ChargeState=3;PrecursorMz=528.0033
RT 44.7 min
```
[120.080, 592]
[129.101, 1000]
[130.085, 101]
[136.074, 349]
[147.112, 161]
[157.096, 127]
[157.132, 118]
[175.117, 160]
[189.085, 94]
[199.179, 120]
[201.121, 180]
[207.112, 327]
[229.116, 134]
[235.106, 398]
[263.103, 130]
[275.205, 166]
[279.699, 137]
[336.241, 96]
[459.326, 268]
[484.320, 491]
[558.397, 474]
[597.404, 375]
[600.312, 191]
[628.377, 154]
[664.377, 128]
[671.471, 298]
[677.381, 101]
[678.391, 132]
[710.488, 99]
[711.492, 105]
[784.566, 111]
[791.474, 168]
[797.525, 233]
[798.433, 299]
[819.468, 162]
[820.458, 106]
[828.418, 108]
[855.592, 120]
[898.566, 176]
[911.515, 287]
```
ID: LKENLEALLVALKK (confident, 99%)
Formula: C73H132N18O20
Theoretical neutral mass: 1580.9865 Da
Precursor mass error: +1.0 ppm
Matched intensity: 39%
Cleavages seen: 7 of 13
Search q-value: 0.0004
Observed mass: 1580.988 Da
Fragment annotation: 129.101 y1-H2O; 558.397 y5; 798.433 b7; 671.471 y6; 911.515 b8; 459.326 y4; 275.205 y2; 147.112 y1; 279.699 y5++; 855.592 y8; 784.566 y7; 130.085 y1-NH3; 336.241 y6++

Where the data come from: The proteins were cleaved with trypsin. Run on Orbitrap Exploris 480, fragmented with HCD.